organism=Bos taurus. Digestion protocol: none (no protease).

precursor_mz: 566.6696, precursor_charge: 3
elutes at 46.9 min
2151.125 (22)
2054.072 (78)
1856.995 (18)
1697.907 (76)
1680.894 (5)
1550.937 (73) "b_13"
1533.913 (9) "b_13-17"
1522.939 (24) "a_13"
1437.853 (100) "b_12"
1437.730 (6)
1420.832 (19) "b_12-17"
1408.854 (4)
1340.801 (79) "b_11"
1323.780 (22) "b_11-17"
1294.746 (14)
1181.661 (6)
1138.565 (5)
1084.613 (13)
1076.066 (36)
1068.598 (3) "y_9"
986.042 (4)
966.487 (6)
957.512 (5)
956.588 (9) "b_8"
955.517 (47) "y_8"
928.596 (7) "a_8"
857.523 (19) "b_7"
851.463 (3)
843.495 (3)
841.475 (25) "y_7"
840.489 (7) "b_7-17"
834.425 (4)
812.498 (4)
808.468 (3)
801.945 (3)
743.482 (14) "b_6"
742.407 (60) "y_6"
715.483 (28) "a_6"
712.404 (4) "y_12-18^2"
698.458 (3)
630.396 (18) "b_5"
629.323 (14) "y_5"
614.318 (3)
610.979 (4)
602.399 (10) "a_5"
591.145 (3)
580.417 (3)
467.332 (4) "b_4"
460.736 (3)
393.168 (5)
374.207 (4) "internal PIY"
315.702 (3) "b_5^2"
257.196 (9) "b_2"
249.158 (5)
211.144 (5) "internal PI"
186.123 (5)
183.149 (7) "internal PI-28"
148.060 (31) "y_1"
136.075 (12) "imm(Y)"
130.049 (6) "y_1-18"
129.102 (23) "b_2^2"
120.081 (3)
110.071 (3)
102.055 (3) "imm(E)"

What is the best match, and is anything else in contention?
KKPIYINVIRDPIE
Confidence: 99%

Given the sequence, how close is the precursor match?
Theory gives m/z 566.6698; the error is then -0.4 ppm.

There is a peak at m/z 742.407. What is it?
m/z: 742.407 | Ion: y_6 | Description: the last 6 residues (IRDPIE), charge 1+

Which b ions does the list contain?
b2, b4, b5, b6, b7, b8, b11, b12 and b13.

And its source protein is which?
Heparan sulfate 2-O-sulfotransferase 1 (HS2ST1, F1MYF5), residues 195 to 208.